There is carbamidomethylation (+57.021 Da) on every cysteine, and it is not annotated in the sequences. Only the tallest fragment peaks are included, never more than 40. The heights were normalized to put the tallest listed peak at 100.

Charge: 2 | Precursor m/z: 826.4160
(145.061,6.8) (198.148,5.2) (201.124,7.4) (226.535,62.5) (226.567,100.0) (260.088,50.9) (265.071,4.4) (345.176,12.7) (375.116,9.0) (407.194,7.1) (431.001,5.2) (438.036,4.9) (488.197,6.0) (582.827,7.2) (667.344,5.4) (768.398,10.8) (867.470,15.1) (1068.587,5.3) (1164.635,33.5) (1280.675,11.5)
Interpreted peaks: b2 at 145.061, b3 at 260.088, y3 at 407.194, b5 at 488.197, y10²⁺ at 582.827, y5 at 667.344, y6 at 768.398, y7 at 867.470, y10 at 1164.635
Best hit: SGDIDPSIVTFLMEK, very strong
Modified residues: none | Bond coverage: 7 of 14 | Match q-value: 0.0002 | From protein: Acetate kinase (ackA, A0A1M7TBT8) | Position in protein: 241-255 | Species: Fervidobacterium gondwanense | Order not fixed by the main ion series: S1-G2, I4-D5, P6-I8, F11-L12, M13-K15

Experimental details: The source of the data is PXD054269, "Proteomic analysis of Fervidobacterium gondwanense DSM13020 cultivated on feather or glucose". Species: Fervidobacterium gondwanense DSM 13020. Sample conditions: strain: DSM 13020; genome: CP126501. Protease for the digest: trypsin. Acquisition was done on Orbitrap Exploris 480.